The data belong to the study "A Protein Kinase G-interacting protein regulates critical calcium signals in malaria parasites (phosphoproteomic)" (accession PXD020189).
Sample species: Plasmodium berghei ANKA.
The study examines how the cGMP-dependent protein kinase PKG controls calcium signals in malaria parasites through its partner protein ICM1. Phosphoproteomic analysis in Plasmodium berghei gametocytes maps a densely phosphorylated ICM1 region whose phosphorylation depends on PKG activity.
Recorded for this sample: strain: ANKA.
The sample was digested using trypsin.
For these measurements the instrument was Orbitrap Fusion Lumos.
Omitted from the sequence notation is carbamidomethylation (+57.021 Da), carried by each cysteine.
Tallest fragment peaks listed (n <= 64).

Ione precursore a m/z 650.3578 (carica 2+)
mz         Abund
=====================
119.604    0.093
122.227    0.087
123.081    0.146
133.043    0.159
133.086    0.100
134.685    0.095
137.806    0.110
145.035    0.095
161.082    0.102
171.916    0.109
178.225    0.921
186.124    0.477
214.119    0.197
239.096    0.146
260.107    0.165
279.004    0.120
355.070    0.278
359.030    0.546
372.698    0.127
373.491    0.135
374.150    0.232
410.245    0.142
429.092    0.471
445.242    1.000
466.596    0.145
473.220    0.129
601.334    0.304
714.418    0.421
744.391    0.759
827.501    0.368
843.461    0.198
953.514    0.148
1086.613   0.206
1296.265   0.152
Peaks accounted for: {"y5": 445.242, "a2": 186.124, "y8": 714.418, "y9": 827.501, "y7": 601.334, "b3": 374.150, "b2": 214.119, "immonium C(cam)": 133.043, "b4": 473.220}
Best hit: NVCVILGVPGSGK
Confidence: near certain, 99%
Formula: C56H98N16O17S
Theoretical neutral mass: 1298.7017 Da
Matched intensity: 37%
Bond coverage: 6 of 12
Residues the ladder does not order: N1-V2, G7-V8, P9-K13